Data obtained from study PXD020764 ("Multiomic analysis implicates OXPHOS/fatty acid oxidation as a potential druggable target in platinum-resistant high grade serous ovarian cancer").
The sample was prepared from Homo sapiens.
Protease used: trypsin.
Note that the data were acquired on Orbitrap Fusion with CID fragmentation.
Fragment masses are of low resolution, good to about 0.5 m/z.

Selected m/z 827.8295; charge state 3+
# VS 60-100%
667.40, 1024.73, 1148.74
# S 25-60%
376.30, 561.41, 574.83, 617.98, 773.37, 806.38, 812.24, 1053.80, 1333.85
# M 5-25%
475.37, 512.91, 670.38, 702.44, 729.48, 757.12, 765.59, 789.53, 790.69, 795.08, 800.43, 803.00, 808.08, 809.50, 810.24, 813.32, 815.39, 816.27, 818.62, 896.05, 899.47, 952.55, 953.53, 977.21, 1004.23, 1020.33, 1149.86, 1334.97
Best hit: [TMT6plex]-LVLDPGEAPLVPVYSGK[Acetyl]VK[TMT6plex] - confident, 99%
Chemical formula: C111[13C]8H195N23[15N]2O31
Theoretical neutral mass: 2480.4660 Da
Error: +0.3 ppm
Matched intensity: 68%
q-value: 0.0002
Observed mass: 2480.467 Da
Order not shown by the fragments: L1-D4, P5-E7, P12-V13, G16-K17
Ion assignments: 376.30 (y1); 475.37 (y2); 512.91 (b8++); 561.41 (b9++); 574.83 (y8++); 617.98 (b10++); 667.40 (b11++); 670.38 (b4); 702.44 (y4); 729.48 (y11++); 789.53 (y5); 790.69 (y5 isotope); 952.55 (y6); 953.53 (b7); 1004.23 (b17++); 1024.73 (b8); 1053.80 (b18++); 1148.74 (y8); 1149.86 (y8 isotope); 1333.85 (b11); 1334.97 (b11 isotope)